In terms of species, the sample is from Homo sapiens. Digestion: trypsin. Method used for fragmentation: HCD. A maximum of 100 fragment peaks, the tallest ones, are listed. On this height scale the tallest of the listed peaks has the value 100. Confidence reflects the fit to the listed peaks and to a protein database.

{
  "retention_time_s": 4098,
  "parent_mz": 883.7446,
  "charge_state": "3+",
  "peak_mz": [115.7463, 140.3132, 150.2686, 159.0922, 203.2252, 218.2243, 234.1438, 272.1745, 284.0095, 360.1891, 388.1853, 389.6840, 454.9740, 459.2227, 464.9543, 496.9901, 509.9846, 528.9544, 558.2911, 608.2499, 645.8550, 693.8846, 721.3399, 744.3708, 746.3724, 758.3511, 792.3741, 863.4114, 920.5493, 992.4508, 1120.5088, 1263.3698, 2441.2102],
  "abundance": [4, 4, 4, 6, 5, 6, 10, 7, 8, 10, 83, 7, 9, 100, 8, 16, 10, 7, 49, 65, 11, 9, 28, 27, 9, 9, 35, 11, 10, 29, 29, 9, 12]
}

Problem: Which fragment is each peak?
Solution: y2 +SK at 234.14; y6 at 608.25; y7 +L at 721.34; y8 +A at 792.37; y9 +A at 863.41; y10 +E at 992.45; y11 +Q at 1120.51; b3 +(pyro)-QYL at 388.19; b4 +A at 459.22; b5 +V at 558.29; b6 +W at 744.37; a3 at 360.19; imm. W at 159.09

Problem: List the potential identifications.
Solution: (pyro)-QYLAVWIEDQNWQEAALGSDDSK (99%)

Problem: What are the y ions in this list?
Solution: y2, y6, y7, y8, y9, y10 and y11.

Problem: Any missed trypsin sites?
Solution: None.

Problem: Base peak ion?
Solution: Peak at m/z 459.2227, assigned b4: the first 4 residues (QYLA), charge 1+.

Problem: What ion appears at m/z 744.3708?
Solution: Peak m/z 744.3708 -> b6: the first 6 residues (QYLAVW), charge 1+.